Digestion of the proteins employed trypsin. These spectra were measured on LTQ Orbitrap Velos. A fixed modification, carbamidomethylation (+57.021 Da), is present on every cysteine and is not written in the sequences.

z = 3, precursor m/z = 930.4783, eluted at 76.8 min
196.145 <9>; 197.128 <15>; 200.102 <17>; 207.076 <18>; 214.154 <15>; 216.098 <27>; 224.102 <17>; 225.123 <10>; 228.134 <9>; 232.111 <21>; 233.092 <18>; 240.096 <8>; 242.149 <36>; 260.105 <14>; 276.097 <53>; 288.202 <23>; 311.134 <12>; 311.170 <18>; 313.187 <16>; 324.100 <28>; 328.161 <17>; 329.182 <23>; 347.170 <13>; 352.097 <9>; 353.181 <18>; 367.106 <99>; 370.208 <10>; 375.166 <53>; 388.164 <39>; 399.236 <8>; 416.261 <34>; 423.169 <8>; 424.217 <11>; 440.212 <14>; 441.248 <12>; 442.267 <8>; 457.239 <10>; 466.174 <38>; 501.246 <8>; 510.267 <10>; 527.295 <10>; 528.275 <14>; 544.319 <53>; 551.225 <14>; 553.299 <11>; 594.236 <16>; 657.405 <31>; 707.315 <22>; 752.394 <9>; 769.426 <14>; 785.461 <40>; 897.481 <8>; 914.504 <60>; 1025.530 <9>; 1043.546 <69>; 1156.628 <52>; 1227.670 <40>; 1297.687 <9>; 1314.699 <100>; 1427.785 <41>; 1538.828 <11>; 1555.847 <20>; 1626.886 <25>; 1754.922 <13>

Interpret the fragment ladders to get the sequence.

For the precursor at m/z 930.4783 in charge state 3+, the neutral mass is 2788.413 Da.

y ladder, starting at 19.018 for water plus a proton, read from the C-terminus:
y2 288.202: +269.184 = a gap, perhaps L/I + R
y3 416.261: +128.059 = Q
y4 544.319: +128.058 = Q
y5 657.405: +113.086 = L/I
y6 785.461: +128.056 = Q
y7 914.504: +129.043 = E
y8 1043.546: +129.042 = E
y9 1156.628: +113.082 = L/I
y10 1227.670: +71.042 = A
y11 1314.699: +87.029 = S
y12 1427.785: +113.086 = L/I
y13 1555.847: +128.062 = Q
y14 1626.886: +71.039 = A
Taking the last y ion from MH+ leaves 1162.53 = a gap that this step does not resolve

Start at 1.007 (a proton) and follow the b series from the N-terminus:
b1 207.076: +206.069 = Y with the terminal +43.01
b2 367.106: +160.030 = C(+57.02)
b3 466.174: +99.068 = V
b4 594.236: +128.062 = Q
b5 707.315: +113.079 = L/I

From b 707.315, y 1626.886 and the neutral mass: 456.23 = a gap that this step does not resolve

Sequence with mass gaps: [Carbamyl]-YCVQL[456.23]AQLSALEEQLQQ[269.184]. Read L as L or I.

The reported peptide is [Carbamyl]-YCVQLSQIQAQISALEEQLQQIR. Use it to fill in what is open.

456.23: SQIQ, 456.233 by calculation
269.184: IR, 269.185 by calculation
Whole peptide: calculated 2788.418 Da, measured 2788.413.

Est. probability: 90%
Ions assigned: [(1314.699, "y11"), (367.106, "b2"), (1043.546, "y8"), (914.504, "y7"), (544.319, "y4"), (1156.628, "y9"), (1427.785, "y12"), (1227.670, "y10"), (785.461, "y6"), (388.164, "int CVQ"), (466.174, "b3"), (242.149, "int QL"), (416.261, "y3"), (657.405, "y5"), (216.098, "int SQ"), (1626.886, "y14"), (288.202, "y2"), (329.182, "int QLS"), (707.315, "b5"), (232.111, "int CV-CO"), (1555.847, "y13"), (311.170, "int QLS-H2O"), (207.076, "b1"), (200.102, "int QA"), (328.161, "int QAQ"), (594.236, "b4"), (313.187, "int IQA"), (214.154, "int QL-CO"), (260.105, "int CV"), (769.426, "y13-H2O++"), (1754.922, "y15"), (441.248, "int QIQA"), (527.295, "y4-NH3"), (370.208, "int QIQ"), (457.239, "int QLSQ"), (228.134, "int VQ"), (1025.530, "y8-H2O"), (897.481, "y7-NH3"), (399.236, "y3-NH3"), (442.267, "int LSQI"), (501.246, "int CVQL")]